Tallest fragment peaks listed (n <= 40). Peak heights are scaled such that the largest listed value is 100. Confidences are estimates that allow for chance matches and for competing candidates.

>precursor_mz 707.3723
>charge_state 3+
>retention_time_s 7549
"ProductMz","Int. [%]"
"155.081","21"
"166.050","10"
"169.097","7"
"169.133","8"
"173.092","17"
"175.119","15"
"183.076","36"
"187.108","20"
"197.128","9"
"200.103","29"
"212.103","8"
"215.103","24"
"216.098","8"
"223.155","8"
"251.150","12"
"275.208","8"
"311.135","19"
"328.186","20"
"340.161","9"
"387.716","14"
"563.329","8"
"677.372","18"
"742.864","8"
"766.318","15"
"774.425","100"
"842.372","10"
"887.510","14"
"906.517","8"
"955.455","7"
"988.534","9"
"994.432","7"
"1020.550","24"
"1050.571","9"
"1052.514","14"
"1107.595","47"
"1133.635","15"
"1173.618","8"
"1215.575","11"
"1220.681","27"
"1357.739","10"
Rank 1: EAQSSFLHLGYLPNQLFR
Est. probability: 99%
Modifications: none
Elemental formula: C98H146N26O27
Matched intensity: 65%
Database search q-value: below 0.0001
From protein: ATP-dependent RNA helicase (ddx1, A0A8C4F2C2)
Measured neutral mass: 2119.095 Da
Residues whose order the peaks leave open: E1-L7, Q15-F17
Fragment ions: 175.119 [y1+] | 563.329 [y4+] | 677.372 [y5+] | 774.425 [y6+] | 387.716 [y6++] | 887.510 [y7+] | 1050.571 [y8+] | 1107.595 [y9+] | 1220.681 [y10+] | 1357.739 [y11+] | 183.076 [b2-H2O+] | 311.135 [b3-H2O+] | 1052.514 [b10-H2O+] | 1215.575 [b11-H2O+] | 173.092 [a2+] | 200.103 [internal AQ] | 212.103 [internal PN] | 216.098 [internal QS] | 223.155 [internal LH-CO] | 251.150 [internal LH] | 340.161 [internal PNQ]

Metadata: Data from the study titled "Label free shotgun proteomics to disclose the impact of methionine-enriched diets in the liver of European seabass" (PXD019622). In terms of species, the sample is from Dicentrarchus labrax. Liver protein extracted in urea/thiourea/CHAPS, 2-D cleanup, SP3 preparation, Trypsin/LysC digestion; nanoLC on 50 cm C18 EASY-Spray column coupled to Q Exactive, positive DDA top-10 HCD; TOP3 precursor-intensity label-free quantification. Experimental condition: material: liver; time: 85 days of feeding. Proteolysis: trypsin. Analysis was carried out on Q Exactive.